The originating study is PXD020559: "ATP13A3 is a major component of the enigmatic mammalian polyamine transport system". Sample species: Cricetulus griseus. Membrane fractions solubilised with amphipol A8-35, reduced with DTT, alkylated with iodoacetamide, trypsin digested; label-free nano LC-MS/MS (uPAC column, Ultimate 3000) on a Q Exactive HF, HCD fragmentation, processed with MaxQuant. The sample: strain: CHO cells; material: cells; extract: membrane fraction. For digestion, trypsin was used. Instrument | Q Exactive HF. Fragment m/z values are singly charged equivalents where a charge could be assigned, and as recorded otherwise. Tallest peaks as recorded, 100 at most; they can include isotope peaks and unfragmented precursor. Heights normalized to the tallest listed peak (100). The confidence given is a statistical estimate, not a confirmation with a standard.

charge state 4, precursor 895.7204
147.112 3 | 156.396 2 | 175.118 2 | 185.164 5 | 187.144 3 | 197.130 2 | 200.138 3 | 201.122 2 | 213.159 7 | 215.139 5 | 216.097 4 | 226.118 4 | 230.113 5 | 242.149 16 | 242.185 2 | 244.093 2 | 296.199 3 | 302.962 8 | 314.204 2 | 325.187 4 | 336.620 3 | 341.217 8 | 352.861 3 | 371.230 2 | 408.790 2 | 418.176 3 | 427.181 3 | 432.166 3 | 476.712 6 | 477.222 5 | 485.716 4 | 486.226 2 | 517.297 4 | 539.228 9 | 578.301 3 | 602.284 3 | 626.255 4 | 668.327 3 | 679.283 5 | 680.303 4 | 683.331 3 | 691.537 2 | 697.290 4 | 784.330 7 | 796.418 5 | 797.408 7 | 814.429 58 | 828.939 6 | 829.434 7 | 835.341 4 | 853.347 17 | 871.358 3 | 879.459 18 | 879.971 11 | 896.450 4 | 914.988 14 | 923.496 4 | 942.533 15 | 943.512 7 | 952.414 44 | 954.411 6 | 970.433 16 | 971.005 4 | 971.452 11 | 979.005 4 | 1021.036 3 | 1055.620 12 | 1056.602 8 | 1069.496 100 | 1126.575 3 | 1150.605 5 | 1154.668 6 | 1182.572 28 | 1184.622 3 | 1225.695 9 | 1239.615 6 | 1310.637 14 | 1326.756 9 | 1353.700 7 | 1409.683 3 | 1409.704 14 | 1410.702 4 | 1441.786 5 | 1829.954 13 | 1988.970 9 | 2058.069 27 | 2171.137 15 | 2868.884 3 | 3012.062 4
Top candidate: [+42.0106]-MDLHSASSVVLQVLTQATSQDTAVLKPAEEQLK
Confidence in the match: high
Molecular formula: C154H259N41O54S | Theoretical neutral mass: 3578.8502 Da | Error: +0.6 ppm | Share of listed intensity explained: 76% | Bond coverage: 24 of 32 | Precursor neutral mass: 3578.852 Da | Order taken from the database: M1-H4, S19-Q20, P27-E29, E30-L32
Interpreted peaks:
147.11: y1
185.16: internal VL-CO
187.14: internal LT-CO
213.16: internal VL
215.14: internal LT
216.10: internal SQ
230.11: internal TQ
242.15: internal LQ
242.19: y2-H2O
244.09: internal QD
314.20: internal VLT
341.22: internal VLQ
371.23: y3-NH3
427.18: b8-H2O++
476.71: b9-H2O++
485.72: b9++
517.30: y4
539.23: b4
626.26: b5
668.33: internal PAEEQL
679.28: b6-H2O
697.29: b6
784.33: b7
796.42: y7-H2O
797.41: y7-NH3
814.43: y7
828.94: y15++
829.43: y15++ 13C
853.35: b8-H2O
871.36: b8
879.46: y16++
914.99: y17++
942.53: y8
952.41: b9-H2O
970.43: b9
979.01: y18++
1021.04: y19-NH3++
1055.62: y9
1069.50: b10
1154.67: y10
1182.57: b11
1225.70: y11
1310.64: b12
1326.76: y12
1409.70: b13
1410.70: b13 13C
1441.79: y13
2058.07: y19
2171.14: y20